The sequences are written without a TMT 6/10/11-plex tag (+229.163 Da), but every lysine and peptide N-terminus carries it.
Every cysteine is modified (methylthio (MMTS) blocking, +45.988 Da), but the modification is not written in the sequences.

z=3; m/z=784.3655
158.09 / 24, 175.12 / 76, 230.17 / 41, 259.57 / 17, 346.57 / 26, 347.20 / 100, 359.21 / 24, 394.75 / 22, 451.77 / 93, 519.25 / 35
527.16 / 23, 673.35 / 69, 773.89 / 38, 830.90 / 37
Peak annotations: y1 +R 175.12; y3 +AT 347.20; y5 +GD 519.25; b1 +E 359.21; b4++ +KAD 451.77; b9++ 673.35; b12++ +AED 830.90; y1-NH3 158.09; tag ion 230.17
Possible sequences:
- EKADGGEEAAEDGDGDATR | 0.90
PTMs: only the fixed ones | Backbone bonds with an ion: 7 of 18 | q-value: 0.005 | Protein match: H/ACA ribonucleoprotein complex subunit DKC1 (Dkc1, P40615) | Species: Rattus norvegicus | Measured neutral mass: 2350.075 Da

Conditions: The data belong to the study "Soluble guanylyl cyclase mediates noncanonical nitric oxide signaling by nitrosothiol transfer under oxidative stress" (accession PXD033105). Species in the dataset: Mus musculus and Rattus norvegicus. Proteins were proteolysed with trypsin. Instrument for these spectra: Q Exactive HF.